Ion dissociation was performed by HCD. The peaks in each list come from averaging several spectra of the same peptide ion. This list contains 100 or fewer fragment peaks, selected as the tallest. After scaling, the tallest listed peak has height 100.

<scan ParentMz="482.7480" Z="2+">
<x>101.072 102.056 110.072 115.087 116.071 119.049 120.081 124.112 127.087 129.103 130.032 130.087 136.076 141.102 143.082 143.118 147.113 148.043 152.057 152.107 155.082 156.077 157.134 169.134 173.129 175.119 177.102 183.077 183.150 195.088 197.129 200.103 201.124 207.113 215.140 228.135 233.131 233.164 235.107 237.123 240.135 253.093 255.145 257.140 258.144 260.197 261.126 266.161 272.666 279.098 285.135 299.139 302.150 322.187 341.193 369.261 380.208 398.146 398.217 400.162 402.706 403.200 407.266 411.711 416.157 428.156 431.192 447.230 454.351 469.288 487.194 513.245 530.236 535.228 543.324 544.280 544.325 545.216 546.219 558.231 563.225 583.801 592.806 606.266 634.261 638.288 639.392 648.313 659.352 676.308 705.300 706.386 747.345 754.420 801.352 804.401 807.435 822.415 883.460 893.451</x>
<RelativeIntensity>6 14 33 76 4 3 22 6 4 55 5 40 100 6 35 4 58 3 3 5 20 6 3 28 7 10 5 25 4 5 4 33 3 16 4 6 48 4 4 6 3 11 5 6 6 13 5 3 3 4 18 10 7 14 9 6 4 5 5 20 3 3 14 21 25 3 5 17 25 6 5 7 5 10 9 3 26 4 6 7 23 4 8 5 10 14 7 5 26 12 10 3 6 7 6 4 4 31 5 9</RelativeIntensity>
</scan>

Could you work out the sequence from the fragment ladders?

Given a precursor m/z of 482.7480 and a charge of 2+, the neutral mass equals 963.481 Da.

With water plus a proton (19.018) as the starting point, the y ladder from the C-terminus reads:
y1 147.113: +128.095 = K
y2 260.197: +113.084 = L/I
y3 407.266: +147.069 = F
y4 544.325: +137.059 = H
y5 659.352: +115.027 = D
y6 822.415: +163.063 = Y
y7 893.451: +71.036 = A
Step from the last y ion to MH+: 71.04 = A

Reading the b ions from the N-terminus, with a proton (1.007) as the start:
b2 143.082: +142.075 = a gap consistent with A + A
b ion 558.231: +415.149 = unidentified residues
b ion 705.300: +147.069 = F
Last b ion to whole peptide (MH+, less water): 241.18 = a mass that would fit K + L/I

The matching peptide is AAYDHFIK; 963.481 Da is its calculated mass. The mass differences alone cannot distinguish L from I.

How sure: 0.99
Labelled peaks:
110.07 imm. H
115.09 a2
120.08 imm. F
129.10 y1-H2O
130.09 y1-NH3
136.08 imm. Y
143.08 b2
147.11 y1
207.11 internal AY-CO
235.11 internal AY
253.09 internal DH
257.14 internal HF-CO
260.20 y2
272.67 y4^2
279.10 internal YD
285.14 internal HF
398.22 internal HFI
400.16 internal DHF
402.71 y6-H2O^2
403.20 y6-NH3^2
407.27 y3
411.71 y6^2
416.16 internal YDH
447.23 y7^2
487.19 internal AYDH
513.25 internal DHFI
530.24 a5
544.33 y4
558.23 b5
563.23 internal YDHF
659.35 y5
705.30 b6
804.40 y6-H2O
822.42 y6
893.45 y7